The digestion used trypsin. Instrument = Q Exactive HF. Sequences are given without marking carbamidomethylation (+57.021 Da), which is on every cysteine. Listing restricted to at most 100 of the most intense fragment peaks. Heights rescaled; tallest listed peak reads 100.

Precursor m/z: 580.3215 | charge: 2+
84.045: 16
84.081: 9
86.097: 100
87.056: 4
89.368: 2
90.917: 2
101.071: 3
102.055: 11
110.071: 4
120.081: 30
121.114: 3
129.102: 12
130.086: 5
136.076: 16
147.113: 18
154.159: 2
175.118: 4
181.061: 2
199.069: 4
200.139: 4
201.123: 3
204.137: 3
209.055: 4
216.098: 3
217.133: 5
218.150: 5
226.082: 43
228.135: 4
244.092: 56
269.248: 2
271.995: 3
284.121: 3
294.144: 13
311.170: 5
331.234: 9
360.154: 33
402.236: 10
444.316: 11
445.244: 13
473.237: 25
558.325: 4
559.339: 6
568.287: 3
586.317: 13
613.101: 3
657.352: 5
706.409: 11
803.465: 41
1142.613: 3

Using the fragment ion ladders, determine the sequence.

The precursor at m/z 580.3215, charge 2+, has a neutral mass of 1158.628 Da.

Reading from the C-terminal end, the y series starts at water plus a proton (19.018):
y1 147.113: +128.095 = K
y2 218.150: +71.037 = A
y3 331.234: +113.084 = L/I
y4 444.316: +113.082 = L/I
y5 559.339: +115.023 = D
y6 706.409: +147.070 = F
y7 803.465: +97.056 = P
Last y ion to whole peptide (MH+): 356.17 = an unread stretch

From these steps alone: (356.17 Da)PFDLLAK. L = Leu or Ile.

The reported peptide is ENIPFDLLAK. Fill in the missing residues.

356.17 = ENI (calculated 356.170)
Whole peptide: calculated 1158.628 Da, measured 1158.628.

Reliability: 99%
Explained peaks:
84.05: E-H2O immonium
84.08: K-NH3 immonium
86.10: L/I immonium
87.06: N immonium
102.06: a1
120.08: F immonium
129.10: y1-H2O
130.09: y1-NH3
147.11: y1
200.14: y2-H2O
201.12: y2-NH3
216.10: a2
218.15: y2
226.08: b2-H2O
228.14: NI internal
244.09: b2
331.23: y3
360.15: PFD internal
402.24: y7²⁺
444.32: y4
473.24: IPFD internal
559.34: y5
586.32: PFDLL internal
657.35: PFDLLA internal
706.41: y6
803.47: y7